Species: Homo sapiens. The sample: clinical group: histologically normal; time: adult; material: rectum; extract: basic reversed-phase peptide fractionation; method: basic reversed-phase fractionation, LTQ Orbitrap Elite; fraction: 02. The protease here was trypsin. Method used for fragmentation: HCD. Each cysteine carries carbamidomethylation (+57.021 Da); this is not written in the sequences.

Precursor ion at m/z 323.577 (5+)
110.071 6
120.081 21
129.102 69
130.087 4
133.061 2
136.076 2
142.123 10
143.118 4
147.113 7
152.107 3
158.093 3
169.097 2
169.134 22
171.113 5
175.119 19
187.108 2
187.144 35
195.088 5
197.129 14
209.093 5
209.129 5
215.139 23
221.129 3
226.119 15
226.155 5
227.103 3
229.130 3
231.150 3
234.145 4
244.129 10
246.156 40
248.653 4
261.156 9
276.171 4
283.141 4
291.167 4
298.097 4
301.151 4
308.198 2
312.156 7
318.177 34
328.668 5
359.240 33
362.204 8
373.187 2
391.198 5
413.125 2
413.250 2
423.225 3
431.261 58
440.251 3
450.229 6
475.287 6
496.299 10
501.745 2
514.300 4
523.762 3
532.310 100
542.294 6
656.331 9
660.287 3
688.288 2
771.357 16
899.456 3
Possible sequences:
- KPVDKFKDCHLAR [0.99]
Calculated monoisotopic mass: 1612.8508 Da | Intensity explained: 30% | Precursor neutral mass: 1612.849 Da | Residues whose order the peaks leave open: K1-P2, V3-D4
Peak annotations: y2 = 246.156, y3 = 359.240, immonium F = 120.081, y1 = 175.119, y6 = 771.357, y4 = 496.299, y5 = 656.331, internal PVD = 312.156, immonium H = 110.071, y7²⁺ = 450.229, y5²⁺ = 328.668, b2 = 226.155, internal DKF = 391.198, b2-NH3 = 209.129, y4²⁺ = 248.653, y7 = 899.456, y8²⁺ = 523.762, y2-NH3 = 229.130, b4-NH3 = 423.225, y1-NH3 = 158.093, b4 = 440.251, b3-NH3 = 308.198, internal DCH = 413.125, b7-H2O²⁺ = 413.250